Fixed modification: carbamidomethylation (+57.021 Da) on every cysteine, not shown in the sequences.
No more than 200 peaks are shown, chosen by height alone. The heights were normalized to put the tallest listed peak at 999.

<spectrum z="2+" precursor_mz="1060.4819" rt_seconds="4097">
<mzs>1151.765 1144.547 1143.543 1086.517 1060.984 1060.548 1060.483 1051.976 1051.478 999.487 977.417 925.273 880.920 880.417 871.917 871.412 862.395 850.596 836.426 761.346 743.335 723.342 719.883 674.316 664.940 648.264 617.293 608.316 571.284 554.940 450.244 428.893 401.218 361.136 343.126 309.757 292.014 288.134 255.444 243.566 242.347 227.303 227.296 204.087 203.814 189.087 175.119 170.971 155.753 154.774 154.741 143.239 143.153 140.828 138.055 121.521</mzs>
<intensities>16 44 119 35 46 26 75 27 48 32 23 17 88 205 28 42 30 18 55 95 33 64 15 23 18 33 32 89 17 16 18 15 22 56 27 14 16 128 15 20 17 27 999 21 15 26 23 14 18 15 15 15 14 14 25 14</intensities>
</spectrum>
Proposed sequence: STGDPW(+3.99)LTDGSYLDGTGFAR
Confidence in the match: 90%
Modified residues: oxidation to kynurenine on W6
Elemental formula: C92H134N24O34
Calculated monoisotopic mass: 2118.9494 Da
Mass error: -0.1 ppm
Bond coverage: 13 of 19
Protein match: Laminin subunit alpha-5 (LAMA5, O15230)
Location: 2934-2953
Order not fixed by the main ion series: S1-T2, G3-D4, P5-W6, G15-T16, G17-A19
Peaks accounted for: 175.119 y1 | 189.087 b2 | 343.126 b4-H2O | 361.136 b4 | 401.218 PW(+3.99)L internal | 450.244 y4 | 608.316 y6 | 617.293 PW(+3.99)LTD internal | 648.264 b6 | 674.316 PW(+3.99)LTDG internal | 723.342 y7 | 743.335 b7-H2O | 761.346 b7 | 836.426 y8 | 862.395 b8 | 871.412 y16-H2O^2 | 871.917 y16-H2O^2 13C | 880.417 y16^2 | 880.920 y16^2 13C | 977.417 b9 | 999.487 y9 | 1051.478 precursor-H2O^2 | 1051.976 precursor-H2O^2 13C | 1060.483 precursor^2 | 1060.984 precursor^2 13C | 1086.517 y10 | 1143.543 y11 | 1144.547 y11 13C

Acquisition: The sample was sourced from Homo sapiens. Digestion of the proteins employed trypsin. Acquisition details: instrument Orbitrap Exploris 480, fragmentation HCD.